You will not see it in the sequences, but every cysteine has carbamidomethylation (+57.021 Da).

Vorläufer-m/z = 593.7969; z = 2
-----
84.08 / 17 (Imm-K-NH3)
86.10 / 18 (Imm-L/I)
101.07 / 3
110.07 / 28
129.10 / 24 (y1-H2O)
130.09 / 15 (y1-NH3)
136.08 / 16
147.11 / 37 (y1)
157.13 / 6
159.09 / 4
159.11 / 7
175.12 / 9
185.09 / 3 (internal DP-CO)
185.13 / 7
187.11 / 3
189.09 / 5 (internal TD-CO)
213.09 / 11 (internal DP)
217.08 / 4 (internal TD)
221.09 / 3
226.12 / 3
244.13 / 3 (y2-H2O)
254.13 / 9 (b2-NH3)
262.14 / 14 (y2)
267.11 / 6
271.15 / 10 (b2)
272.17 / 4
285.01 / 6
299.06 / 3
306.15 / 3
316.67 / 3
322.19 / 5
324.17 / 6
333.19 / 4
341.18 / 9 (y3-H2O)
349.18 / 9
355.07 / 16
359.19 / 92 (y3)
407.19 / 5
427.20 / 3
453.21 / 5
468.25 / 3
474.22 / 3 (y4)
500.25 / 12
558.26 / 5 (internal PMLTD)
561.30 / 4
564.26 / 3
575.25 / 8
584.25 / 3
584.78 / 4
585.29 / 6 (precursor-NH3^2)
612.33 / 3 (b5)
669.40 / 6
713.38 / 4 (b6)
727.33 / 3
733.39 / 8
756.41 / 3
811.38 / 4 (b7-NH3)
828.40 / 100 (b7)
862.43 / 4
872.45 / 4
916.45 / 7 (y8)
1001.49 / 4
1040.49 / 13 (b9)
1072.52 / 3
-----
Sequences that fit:
* NRPMLTDPDK [99%]
Chemical formula: C49H83N15O17S
Precursor error: -1.7 ppm
Intensity explained: 63%
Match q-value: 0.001
Cleavage: one end was not made by the enzyme
Residues the ladder does not order: N1-R2, P3-L5

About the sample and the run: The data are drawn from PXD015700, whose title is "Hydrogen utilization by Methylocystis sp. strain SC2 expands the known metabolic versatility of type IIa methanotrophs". The sample was obtained from Methylocystis hydrogenophila. Digestion protease: trypsin. These spectra were measured on Q Exactive.